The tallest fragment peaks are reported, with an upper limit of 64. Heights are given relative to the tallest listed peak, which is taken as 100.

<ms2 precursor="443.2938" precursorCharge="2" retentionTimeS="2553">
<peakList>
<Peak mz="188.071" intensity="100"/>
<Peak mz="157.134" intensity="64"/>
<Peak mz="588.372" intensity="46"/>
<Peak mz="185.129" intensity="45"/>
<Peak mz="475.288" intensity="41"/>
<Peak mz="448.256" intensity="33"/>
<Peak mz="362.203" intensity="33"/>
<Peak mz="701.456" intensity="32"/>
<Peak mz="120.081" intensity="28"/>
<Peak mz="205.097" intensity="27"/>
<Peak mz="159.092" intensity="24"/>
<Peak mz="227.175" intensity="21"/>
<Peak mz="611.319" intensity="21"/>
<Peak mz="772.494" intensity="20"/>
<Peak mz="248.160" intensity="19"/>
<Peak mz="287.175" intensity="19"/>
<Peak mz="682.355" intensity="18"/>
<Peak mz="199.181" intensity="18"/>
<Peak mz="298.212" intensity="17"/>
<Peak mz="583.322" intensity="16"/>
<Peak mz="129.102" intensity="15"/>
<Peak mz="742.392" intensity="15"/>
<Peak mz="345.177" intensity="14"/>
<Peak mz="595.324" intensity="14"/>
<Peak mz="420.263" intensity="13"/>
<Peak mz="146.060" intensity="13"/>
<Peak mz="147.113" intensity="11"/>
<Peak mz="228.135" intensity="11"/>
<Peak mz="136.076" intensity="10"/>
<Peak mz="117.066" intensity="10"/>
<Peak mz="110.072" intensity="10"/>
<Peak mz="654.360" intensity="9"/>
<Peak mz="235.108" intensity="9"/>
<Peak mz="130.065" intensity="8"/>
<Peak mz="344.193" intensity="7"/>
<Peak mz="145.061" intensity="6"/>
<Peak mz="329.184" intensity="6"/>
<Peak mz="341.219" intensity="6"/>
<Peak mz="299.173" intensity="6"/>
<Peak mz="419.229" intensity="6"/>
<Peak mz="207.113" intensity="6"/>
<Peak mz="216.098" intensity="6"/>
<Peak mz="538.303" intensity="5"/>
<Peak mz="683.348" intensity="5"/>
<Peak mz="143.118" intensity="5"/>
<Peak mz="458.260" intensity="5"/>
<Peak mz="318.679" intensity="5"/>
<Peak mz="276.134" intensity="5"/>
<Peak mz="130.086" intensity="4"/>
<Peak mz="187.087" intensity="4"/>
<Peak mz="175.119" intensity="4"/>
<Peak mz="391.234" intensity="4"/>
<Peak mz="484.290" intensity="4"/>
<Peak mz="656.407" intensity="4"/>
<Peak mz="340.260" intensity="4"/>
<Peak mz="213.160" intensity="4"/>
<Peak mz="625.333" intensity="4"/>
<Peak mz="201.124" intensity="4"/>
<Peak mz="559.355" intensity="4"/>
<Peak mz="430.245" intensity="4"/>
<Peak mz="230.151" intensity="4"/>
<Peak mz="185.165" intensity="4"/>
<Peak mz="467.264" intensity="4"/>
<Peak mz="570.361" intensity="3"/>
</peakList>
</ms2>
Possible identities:
- LAILLNTK [0.99]
Elemental formula: C41H76N10O11
Share of listed intensity explained: 42%
Backbone bonds with an ion: 7 of 7
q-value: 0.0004
Protein match: Putative helicase Ski2 (tst, Q9BI21)
Measured neutral mass: 884.573 Da
Labelled peaks: 129.10 -> y1-H2O, 130.09 -> y1-NH3, 147.11 -> y1, 157.13 -> a2, 185.13 -> b2, 230.15 -> y2-H2O, 248.16 -> y2, 298.21 -> b3, 329.18 -> LNT internal, 340.26 -> ILL internal, 341.22 -> LLN internal, 344.19 -> y3-H2O, 345.18 -> y3-NH3, 362.20 -> y3, 458.26 -> y4-NH3, 475.29 -> y4, 570.36 -> y5-H2O, 588.37 -> y5, 701.46 -> y6, 772.49 -> y7

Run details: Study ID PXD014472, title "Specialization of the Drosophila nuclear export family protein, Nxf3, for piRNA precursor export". The biological material was derived from Drosophila melanogaster. Recorded for this sample: strain: w1118; material: ovary; genotype: wild type (control); time: 3-5 days old; treatment: Nxf3 immunoprecipitation; extract: anti-Nxf3 immunoprecipitate, on-bead trypsin digest. Proteolysis was carried out with trypsin. Setup: Q Exactive HF, HCD.